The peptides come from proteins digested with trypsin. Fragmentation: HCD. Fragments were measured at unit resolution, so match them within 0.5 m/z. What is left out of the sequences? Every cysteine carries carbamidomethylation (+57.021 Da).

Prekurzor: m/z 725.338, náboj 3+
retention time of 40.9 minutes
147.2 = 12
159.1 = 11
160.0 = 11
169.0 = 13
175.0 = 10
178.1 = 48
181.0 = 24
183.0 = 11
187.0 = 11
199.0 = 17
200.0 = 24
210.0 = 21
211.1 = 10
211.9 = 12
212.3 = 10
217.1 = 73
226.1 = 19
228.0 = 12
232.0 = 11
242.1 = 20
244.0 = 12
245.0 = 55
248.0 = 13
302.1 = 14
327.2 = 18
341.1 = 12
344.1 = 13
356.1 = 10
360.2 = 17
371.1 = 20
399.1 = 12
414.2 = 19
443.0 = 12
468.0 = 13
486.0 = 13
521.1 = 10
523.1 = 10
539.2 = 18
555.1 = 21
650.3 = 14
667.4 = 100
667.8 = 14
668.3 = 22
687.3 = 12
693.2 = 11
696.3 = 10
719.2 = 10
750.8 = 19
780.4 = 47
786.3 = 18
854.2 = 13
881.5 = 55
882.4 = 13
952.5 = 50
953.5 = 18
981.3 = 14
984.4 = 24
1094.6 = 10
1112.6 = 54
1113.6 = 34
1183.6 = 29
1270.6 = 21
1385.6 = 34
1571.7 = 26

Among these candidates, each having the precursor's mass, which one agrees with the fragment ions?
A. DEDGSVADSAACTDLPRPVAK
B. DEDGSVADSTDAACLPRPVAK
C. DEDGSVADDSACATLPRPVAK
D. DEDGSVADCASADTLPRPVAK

C. Matched b and y ions per candidate: 13 for A, 13 for B, 17 for C and 13 for D.

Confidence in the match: 0.99
Peak labels:
147.2,y1
159.1,y3++
200.0,y2-H2O
217.1,a2
245.0,b2
360.2,b3
399.1,b4-H2O
414.2,y4
486.0,b5-H2O
650.3,y6-NH3
667.4,y6
687.3,y20+++
693.2,y13++
750.8,y14++
780.4,y7
786.3,y15++
881.5,y8
882.4,y8 iso1
952.5,y9
953.5,y9 iso1
1112.6,y10
1113.6,y10 iso1
1183.6,y11
1270.6,y12
1385.6,y13
1571.7,y15